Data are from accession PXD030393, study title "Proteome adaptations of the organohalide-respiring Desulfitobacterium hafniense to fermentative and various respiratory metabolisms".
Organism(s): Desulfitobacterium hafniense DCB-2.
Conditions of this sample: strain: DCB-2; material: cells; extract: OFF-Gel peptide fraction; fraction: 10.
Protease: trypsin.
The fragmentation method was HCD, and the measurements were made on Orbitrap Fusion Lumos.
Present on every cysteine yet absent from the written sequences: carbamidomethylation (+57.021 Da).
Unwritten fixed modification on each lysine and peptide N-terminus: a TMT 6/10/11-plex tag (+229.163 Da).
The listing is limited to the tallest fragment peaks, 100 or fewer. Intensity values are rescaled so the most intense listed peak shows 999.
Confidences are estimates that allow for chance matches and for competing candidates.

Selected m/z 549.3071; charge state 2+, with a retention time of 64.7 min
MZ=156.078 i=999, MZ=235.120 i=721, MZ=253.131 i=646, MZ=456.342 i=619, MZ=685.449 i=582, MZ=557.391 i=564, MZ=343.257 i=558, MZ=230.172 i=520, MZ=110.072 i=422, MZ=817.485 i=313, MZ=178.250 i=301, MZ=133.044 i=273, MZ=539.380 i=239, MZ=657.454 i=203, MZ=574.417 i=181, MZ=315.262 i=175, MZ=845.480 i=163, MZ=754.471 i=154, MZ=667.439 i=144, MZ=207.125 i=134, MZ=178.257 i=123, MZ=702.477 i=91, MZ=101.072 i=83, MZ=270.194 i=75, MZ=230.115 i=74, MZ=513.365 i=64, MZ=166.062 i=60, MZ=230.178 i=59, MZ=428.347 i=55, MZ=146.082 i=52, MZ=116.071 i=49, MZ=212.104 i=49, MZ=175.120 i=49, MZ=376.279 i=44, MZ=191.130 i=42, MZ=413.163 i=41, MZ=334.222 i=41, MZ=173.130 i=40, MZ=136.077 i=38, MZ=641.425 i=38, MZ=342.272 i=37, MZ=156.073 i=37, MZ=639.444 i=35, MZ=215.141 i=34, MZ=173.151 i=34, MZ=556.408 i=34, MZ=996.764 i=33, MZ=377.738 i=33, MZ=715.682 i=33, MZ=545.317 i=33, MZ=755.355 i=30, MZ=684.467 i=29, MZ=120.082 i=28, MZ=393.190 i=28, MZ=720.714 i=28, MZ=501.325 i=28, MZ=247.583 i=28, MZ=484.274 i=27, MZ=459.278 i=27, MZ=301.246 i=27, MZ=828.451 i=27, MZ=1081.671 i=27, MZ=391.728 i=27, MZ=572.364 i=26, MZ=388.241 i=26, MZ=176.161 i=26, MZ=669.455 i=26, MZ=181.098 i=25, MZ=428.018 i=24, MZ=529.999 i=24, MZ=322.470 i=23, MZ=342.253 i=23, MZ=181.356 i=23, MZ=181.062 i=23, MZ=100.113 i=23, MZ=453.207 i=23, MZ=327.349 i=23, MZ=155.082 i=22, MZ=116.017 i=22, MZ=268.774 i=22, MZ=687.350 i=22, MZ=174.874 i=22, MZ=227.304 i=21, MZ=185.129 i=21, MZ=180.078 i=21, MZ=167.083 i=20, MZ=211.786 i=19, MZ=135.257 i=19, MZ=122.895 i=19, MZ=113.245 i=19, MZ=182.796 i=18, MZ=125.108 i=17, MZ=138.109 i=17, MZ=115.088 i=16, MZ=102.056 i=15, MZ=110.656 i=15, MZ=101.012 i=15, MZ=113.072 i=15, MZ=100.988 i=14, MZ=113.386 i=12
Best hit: IITQCPH 50% or ILTQCPH 50%
What each peak is under the best match: 101.07 imm Q, 110.07 imm H, 133.04 imm C(cam), 156.08 y1, 212.10 int(TQ-H2O), 215.14 int(IT), 230.12 int(TQ), 230.17 whole tag, 235.12 y2-H2O, 253.13 y2, 315.26 a1, 343.26 b1, 413.16 y3, 428.35 a2, 456.34 b2, 539.38 b3-H2O, 557.39 b3, 657.45 a4, 667.44 b4-H2O, 685.45 b4, 755.36 y6, 817.49 a5, 828.45 b5-NH3, 845.48 b5